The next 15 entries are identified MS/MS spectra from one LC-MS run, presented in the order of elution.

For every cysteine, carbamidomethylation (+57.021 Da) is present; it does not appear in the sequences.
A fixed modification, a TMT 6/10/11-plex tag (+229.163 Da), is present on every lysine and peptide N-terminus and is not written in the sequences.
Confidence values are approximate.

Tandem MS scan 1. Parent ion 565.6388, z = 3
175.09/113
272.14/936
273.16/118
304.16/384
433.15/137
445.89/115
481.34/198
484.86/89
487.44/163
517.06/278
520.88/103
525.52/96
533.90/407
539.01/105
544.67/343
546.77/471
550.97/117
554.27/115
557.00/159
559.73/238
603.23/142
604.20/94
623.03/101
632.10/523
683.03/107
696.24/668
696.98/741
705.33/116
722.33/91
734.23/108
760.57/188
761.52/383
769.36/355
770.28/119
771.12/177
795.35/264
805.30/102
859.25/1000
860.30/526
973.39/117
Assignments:
mz,ion
175.09,y1
304.16,y2
433.15,y3
734.23,y6
805.30,y7
973.39,y9
487.44,y9(2+)
722.33,b5
445.89,b7(2+)
481.34,b8(2+)
517.06,b9(2+)
632.10,b11(2+)
696.24,b12(2+)
705.33,b5-17
623.03,b11-18(2+)
559.73,p-18(3+)
Proposed peptide: RPPAAPAAATEEER
Probability correct: 99%
Could also be: none
Chemical formula: C69[13C]4H120N21[15N]O24

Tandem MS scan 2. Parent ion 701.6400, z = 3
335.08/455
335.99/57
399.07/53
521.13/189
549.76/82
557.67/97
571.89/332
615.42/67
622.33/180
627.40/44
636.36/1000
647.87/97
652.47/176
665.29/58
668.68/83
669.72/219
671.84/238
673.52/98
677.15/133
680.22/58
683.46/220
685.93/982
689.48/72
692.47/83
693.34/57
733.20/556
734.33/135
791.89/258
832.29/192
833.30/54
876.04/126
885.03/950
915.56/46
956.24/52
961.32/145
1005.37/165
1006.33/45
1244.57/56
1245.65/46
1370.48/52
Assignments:
mz,ion
335.08,y2
521.13,y4
733.20,y6
832.29,y7
961.32,y8
549.76,y9(2+)
615.42,b4
1005.37,b7
571.89,b8(2+)
636.36,b9(2+)
685.93,b10(2+)
791.89,b12(2+)
885.03,b14(2+)
627.40,b9-18(2+)
876.04,b14-18(2+)
677.15,b10-18(2+) or b10-17(2+)
833.30,y7 isotope
1006.33,b7 isotope
Proposed peptide: DGNVTCEHEVPDADCR
Probability correct: 99%
Could also be: none
Chemical formula: C80[13C]4H132N25[15N]O33S2

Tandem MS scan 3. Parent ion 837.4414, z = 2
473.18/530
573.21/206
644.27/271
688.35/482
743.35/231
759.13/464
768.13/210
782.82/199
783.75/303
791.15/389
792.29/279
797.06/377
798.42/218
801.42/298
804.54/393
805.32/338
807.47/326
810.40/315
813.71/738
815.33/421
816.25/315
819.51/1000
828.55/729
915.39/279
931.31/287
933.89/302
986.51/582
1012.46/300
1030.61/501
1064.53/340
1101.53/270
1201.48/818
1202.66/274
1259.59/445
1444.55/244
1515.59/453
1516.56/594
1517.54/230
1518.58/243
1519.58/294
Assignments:
mz,ion
573.21,y6
644.27,y7
743.35,y8
915.39,y10
986.51,y11
1259.59,y14
688.35,b5
931.31,b8
1030.61,b9
1101.53,b10
1012.46,b9-18
828.55,p-18(2+)
Proposed peptide: GQGSEAATVAGGQVGR
Probability correct: 90%
Could also be: none
Chemical formula: C65[13C]4H117N22[15N]O25

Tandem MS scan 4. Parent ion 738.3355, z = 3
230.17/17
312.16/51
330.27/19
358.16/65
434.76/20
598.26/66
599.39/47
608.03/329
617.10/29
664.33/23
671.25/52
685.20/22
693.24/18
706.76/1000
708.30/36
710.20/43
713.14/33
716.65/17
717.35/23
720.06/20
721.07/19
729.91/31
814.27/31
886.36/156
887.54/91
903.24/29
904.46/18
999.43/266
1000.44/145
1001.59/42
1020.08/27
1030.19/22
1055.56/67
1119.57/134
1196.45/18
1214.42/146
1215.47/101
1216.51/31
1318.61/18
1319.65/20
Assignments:
mz,ion
312.16,y2
598.26,y6
713.14,y7
814.27,y8
1214.42,y12
608.03,y12(2+)
664.33,y13(2+)
671.25,b3
886.36,b5
999.43,b6
1020.08,b17(2+)
887.54,b5 isotope
1000.44,b6 isotope
1215.47,y12 isotope
Proposed peptide: YYDSQIPSSETDGGGDHR
Probability correct: 99%
Could also be: none
Chemical formula: C90[13C]4H138N25[15N]O36

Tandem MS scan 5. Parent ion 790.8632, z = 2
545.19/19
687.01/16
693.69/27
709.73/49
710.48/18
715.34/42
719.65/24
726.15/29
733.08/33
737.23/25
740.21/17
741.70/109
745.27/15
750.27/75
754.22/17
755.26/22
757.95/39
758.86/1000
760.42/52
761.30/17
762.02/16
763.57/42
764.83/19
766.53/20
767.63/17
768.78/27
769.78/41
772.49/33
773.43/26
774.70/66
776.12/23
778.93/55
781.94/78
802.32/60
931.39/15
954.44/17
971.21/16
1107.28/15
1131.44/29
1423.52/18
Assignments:
mz,ion
802.32,b5
931.39,b6
1131.44,b8
781.94,p-18(2+)
Proposed peptide: WEAADEAEQM(+15.99)R
Probability correct: 90%
Could also be: none
Chemical formula: C63[13C]4H102N17[15N]O24S

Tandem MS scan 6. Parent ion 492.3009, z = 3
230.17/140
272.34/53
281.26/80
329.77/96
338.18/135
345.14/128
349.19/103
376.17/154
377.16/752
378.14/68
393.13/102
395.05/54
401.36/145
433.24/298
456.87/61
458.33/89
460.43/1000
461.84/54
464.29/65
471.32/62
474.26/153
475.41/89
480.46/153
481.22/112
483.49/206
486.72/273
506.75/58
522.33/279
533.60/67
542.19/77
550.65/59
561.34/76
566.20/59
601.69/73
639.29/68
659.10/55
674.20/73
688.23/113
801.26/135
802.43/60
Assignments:
mz,ion
376.17,y1
674.20,y4
338.18,y4(2+)
460.43,b2
688.23,b4
345.14,b4(2+)
801.26,b5
401.36,b5(2+)
802.43,b5 isotope
Proposed peptide: TEDIIAVQK
Probability correct: 85%
Could also be: other (15%)
Chemical formula: C60[13C]8H117N13[15N]2O20

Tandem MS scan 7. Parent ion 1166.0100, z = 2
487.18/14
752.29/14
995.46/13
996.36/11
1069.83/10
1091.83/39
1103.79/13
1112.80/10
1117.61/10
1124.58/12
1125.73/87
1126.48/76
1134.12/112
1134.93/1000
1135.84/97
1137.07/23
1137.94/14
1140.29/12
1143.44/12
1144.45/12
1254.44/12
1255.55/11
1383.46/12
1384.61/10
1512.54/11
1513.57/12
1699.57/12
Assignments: none
Proposed peptide: QEM(+15.99)GEEEEENETFELSR
Probability correct: 90%
Could also be: none
Chemical formula: C92[13C]4H148N23[15N]O41S

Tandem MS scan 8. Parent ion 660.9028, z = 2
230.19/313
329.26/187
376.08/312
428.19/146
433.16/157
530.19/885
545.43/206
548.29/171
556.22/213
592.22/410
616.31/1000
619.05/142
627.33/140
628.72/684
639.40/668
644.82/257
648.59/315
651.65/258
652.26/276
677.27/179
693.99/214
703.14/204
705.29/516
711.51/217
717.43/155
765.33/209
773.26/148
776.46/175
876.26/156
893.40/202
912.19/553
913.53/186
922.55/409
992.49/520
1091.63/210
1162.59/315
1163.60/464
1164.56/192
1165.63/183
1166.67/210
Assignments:
mz,ion
376.08,y1
433.16,y2
765.33,y5
893.40,y6
992.49,y7
329.26,b1
428.19,b2
556.22,b3
627.33,b4
677.27,y4-17
876.26,y6-17
651.65,p-18(2+)
Proposed peptide: VVQANFGK
Probability correct: 99%
Could also be: none
Chemical formula: C55[13C]8H103N13[15N]2O15

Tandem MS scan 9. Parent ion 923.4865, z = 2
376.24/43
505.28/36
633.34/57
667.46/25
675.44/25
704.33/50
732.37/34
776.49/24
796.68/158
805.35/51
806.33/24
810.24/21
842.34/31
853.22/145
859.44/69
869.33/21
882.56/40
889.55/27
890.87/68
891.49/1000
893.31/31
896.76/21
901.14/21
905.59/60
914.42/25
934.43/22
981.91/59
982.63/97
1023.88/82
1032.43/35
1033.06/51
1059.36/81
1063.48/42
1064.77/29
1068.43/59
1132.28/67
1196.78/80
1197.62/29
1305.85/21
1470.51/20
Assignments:
mz,ion
376.24,y1
675.44,y4
776.49,y5
889.55,y6
810.24,b6
1470.51,b12
914.42,p-18(2+)
Proposed peptide: DYSSGAM(+15.99)LTGELK
Probability correct: 90%
Could also be: none
Chemical formula: C74[13C]8H134N16[15N]2O27S

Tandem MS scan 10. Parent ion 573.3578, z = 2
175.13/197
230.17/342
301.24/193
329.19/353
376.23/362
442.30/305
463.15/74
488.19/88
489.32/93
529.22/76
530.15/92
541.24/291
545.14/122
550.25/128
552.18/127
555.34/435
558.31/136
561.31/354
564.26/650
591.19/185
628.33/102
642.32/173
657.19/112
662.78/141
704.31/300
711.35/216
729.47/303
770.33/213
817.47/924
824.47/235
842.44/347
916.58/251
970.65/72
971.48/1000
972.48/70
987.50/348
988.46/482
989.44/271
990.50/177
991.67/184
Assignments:
mz,ion
175.13,y1
591.19,y5
704.31,y6
817.47,y7
329.19,b1
442.30,b2
555.34,b3
642.32,b4
729.47,b5
842.44,b6
971.48,b7
711.35,b5-18
824.47,b6-18
301.24,a1
564.26,p-18(2+)
972.48,b7 isotope
Proposed peptide: VLLSSLER
Probability correct: 99%
Could also be: none
Chemical formula: C48[13C]4H93N12[15N]O15

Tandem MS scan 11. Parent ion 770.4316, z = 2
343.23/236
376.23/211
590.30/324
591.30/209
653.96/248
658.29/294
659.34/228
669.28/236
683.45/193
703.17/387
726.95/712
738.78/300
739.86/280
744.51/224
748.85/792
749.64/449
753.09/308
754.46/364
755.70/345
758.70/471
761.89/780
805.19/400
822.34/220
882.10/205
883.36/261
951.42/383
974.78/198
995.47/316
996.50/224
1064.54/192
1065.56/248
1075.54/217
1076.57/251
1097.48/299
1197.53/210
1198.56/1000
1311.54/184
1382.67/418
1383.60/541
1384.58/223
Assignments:
mz,ion
590.30,y5
995.47,y8
1197.53,y10
343.23,b1
658.29,b4
1064.54,b7
761.89,p-18(2+)
996.50,y8 isotope
Proposed peptide: LTTLYENLSTR
Probability correct: 90%
Could also be: none
Chemical formula: C65[13C]4H115N16[15N]O22

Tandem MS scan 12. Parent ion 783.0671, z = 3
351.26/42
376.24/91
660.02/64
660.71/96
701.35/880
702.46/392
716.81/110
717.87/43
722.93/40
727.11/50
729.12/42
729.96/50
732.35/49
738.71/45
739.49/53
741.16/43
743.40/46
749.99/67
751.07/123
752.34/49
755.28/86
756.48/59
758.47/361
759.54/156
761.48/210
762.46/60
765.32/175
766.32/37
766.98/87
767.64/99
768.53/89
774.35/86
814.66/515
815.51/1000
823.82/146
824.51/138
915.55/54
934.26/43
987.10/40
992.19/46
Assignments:
mz,ion
376.24,y1
701.35,y4
351.26,y4(2+)
814.66,y5
915.55,y6
751.07,y11(2+)
660.71,b10(2+)
716.81,b11(2+)
767.64,b12(2+)
823.82,b13(2+)
758.47,b12-18(2+)
732.35,a5
702.46,y4 isotope
Proposed peptide: GDDQDSEDEVLTIPEVK
Probability correct: 90%
Could also be: none
Chemical formula: C94[13C]8H165N21[15N]2O39

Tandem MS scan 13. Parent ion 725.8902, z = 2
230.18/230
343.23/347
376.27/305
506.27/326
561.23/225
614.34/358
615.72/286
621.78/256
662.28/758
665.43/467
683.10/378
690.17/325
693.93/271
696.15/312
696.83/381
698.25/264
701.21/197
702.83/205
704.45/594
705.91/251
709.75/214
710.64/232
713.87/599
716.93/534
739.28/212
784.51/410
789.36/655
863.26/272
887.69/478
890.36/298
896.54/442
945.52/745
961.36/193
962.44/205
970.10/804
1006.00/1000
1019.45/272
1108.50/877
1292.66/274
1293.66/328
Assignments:
mz,ion
561.23,y5
690.17,y6
789.36,y7
961.36,y9
1108.50,y10
343.23,b1
662.28,b4
890.36,b6
1019.45,b7
716.93,p-18(2+)
Proposed peptide: LFGDVEESLGR
Probability correct: 99%
Could also be: none
Chemical formula: C61[13C]4H104N15[15N]O21

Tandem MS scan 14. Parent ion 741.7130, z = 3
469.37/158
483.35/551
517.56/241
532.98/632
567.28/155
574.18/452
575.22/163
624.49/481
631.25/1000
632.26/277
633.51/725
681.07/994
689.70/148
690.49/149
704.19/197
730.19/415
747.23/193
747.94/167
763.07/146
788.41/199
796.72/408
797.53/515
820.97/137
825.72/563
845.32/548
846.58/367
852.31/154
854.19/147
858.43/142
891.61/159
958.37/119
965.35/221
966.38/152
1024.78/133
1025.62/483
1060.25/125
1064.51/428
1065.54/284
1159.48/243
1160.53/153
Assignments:
mz,ion
574.18,y5
631.25,y6
730.19,y7
845.32,y8
958.37,y9
1159.48,y11
852.31,b5
965.35,b6
1064.51,b7
633.51,b9(2+)
689.70,b10(2+)
747.23,b11(2+)
796.72,b12(2+)
825.72,b13(2+)
854.19,b14(2+)
624.49,b9-18(2+)
681.07,b10-18(2+)
575.22,y5 isotope
632.26,y6 isotope
966.38,b6 isotope
1065.54,b7 isotope
Proposed peptide: DFVM(+15.99)NLVNSLDVGGDNIR
Probability correct: 99%
Could also be: none
Chemical formula: C92[13C]4H156N25[15N]O32S

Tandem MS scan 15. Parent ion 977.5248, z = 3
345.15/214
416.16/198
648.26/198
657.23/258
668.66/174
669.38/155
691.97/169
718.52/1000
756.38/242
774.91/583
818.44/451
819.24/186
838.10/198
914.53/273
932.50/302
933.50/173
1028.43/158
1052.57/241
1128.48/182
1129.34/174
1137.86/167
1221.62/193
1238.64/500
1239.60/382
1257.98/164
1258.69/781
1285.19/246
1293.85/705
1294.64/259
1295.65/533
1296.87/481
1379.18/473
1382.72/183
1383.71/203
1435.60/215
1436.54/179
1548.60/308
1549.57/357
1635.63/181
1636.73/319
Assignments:
mz,ion
345.15,y3
416.16,y4
657.23,y6
756.38,y7
914.53,y9
1028.43,y10
1238.64,y12
1295.65,y13
648.26,y13(2+)
1382.72,y14
691.97,y14(2+)
932.50,b6
1435.60,b10
718.52,b10(2+)
1548.60,b11
774.91,b11(2+)
1635.63,b12
818.44,b12(2+)
1052.57,b17(2+)
1137.86,b19(2+)
1257.98,b21(2+)
1293.85,b22(2+)
1379.18,b24(2+)
838.10,b13-18(2+)
1128.48,b19-18(2+)
1221.62,b8 or y12-17
933.50,b6 isotope
1239.60,y12 isotope
1436.54,b10 isotope
1549.57,b11 isotope
Proposed peptide: VYVNQVCEDVLSGPLNSAVQLAGLR
Probability correct: 99%
Could also be: none
Chemical formula: C125[13C]4H213N34[15N]O40S

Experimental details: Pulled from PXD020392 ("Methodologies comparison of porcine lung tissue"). The sample derives from Sus scrofa domesticus. The study compares lung proteomes of control pigs and pigs that breathed hydrogen sulfide, using this as a test case for MS2, SPS-MS3 and real-time-search MS3 acquisition of TMT-labelled peptides. All conditions are pooled in one TMT 11-plex, so each run holds a mix of control and H2S samples and differs only in acquisition method. The sample: material: lung tissue; tmt mix: control and hydrogen sulfide inhalation lung samples; fraction: fraction 4. The proteins were cleaved with trypsin. Instrument used: Orbitrap Fusion Lumos. Fragmentation used: CID. Fragment masses are of low resolution, good to about 0.5 m/z.